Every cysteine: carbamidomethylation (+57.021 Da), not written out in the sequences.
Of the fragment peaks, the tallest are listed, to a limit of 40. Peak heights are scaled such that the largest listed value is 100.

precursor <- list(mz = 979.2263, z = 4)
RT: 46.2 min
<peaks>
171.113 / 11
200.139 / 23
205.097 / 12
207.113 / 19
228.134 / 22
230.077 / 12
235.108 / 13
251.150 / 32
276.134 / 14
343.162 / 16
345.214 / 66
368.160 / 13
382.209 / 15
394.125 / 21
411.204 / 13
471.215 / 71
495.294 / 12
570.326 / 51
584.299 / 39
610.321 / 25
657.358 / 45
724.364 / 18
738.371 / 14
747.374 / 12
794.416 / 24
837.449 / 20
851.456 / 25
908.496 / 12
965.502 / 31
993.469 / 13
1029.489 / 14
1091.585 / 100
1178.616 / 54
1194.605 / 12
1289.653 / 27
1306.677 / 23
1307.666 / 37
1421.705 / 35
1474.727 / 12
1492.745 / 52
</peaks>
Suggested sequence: FWHLPGINIDNLAYGFAYDDVADQSPSLHSPQPTK [90%]
Monoisotopic mass: 3912.8748 Da
Explained intensity: 86%
Bonds covered: 15 of 34
Source protein: Beta-1,3-glucanase-like protein Glycoside hydrolase family 64 (Fjoh_4176, A5FC90)
Location: 374-408
Precursor neutral mass: 3912.876 Da
Order taken from the database: F1-H3, P5-G6, I9-N11, L12-V21, P26-L28, P31-Q32, P33-K35
Peak assignments: 171.113 [int. GI], 205.097 [int. GF], 207.113 [int. AY-CO], 228.134 [y4-H2O++], 230.077 [int. DN], 235.108 [int. AY], 251.150 [int. HL], 276.134 [int. GFA], 343.162 [int. NID], 345.214 [y3+], 368.160 [int. YGF], 382.209 [int. PGIN], 394.125 [int. YDD], 471.215 [b3+], 495.294 [int. PGINI], 570.326 [y5+], 584.299 [b4+], 610.321 [int. PGINID], 657.358 [y6+], 738.371 [b6+], 794.416 [y7+], 851.456 [b7+], 965.502 [b8+], 1091.585 [y10+], 1178.616 [y11+], 1289.653 [b11-H2O+], 1306.677 [y12+], 1307.666 [b11+], 1421.705 [y13+], 1492.745 [y14+]

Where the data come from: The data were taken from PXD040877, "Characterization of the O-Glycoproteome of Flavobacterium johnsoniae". organism=Flavobacterium johnsoniae UW101. Conditions of this sample: strain: UW101; extract: SDS-PAGE gel bands, trypsin digest. The protease used was trypsin. Measured on Orbitrap Fusion Lumos.